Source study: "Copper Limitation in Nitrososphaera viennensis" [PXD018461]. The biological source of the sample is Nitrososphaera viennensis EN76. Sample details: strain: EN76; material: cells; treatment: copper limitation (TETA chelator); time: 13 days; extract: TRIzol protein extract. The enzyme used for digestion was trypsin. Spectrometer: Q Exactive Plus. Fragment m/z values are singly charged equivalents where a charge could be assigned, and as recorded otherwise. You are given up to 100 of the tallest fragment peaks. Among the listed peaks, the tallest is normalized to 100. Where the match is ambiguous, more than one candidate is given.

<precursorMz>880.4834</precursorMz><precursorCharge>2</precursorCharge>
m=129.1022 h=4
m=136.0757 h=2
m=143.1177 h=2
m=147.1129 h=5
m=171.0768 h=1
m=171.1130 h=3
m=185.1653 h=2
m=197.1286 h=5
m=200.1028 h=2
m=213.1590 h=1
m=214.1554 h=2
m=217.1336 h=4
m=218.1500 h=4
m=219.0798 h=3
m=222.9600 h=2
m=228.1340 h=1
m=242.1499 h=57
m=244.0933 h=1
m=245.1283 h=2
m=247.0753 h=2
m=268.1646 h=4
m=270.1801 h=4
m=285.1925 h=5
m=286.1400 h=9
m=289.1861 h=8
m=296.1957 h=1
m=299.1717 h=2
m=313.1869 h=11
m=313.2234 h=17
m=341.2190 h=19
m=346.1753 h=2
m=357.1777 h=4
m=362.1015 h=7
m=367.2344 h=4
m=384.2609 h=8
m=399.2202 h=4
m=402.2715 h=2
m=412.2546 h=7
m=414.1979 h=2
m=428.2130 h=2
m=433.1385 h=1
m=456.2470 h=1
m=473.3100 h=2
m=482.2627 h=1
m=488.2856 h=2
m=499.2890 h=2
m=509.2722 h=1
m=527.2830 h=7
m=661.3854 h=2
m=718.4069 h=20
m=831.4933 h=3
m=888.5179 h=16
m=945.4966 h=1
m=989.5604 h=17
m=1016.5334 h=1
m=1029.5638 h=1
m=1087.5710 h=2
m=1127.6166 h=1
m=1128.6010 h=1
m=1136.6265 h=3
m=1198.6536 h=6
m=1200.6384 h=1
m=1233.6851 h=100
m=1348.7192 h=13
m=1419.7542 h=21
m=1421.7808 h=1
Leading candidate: AGLVADPFTGIGSTALAAK
Match probability: 0.99
Mods: none; Chemical formula: C79H130N20O25; Monoisotopic mass: 1758.9516 Da; Mass error: +0.4 ppm; Explained intensity: 82%; Bonds covered: 15 of 18; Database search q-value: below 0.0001; Observed mass: 1758.952 Da; Residues the ladder does not order: A1-L3, S13-T14
Peak labels: y1 +K (147.1129), y2 +A (218.1500), y3 +A (289.1861), y4 +L (402.2715), y5 +A (473.3100), y7 +ST (661.3854), y8 +G (718.4069), y9 +I (831.4933), y10 +G (888.5179), y11 +T (989.5604), y12 +F (1136.6265), y13 +P (1233.6851), y14 +D (1348.7192), y15 +A (1419.7542), b3 +AGL (242.1499), b4 +V (341.2190), b5 +A (412.2546), b6 +D (527.2830), y1-H2O (129.1022), y4-H2O (384.2609), b6-H2O (509.2722), a3 (214.1554), a4 (313.2234), a6 (499.2890), internal GL-CO (143.1177), internal GL (171.1130), internal LV-CO (185.1653), internal LV (213.1590), internal PF-CO (217.1336), internal GIG (228.1340), internal PF (245.1283), internal GLV (270.1801), internal VAD (286.1400), internal PFT (346.1753)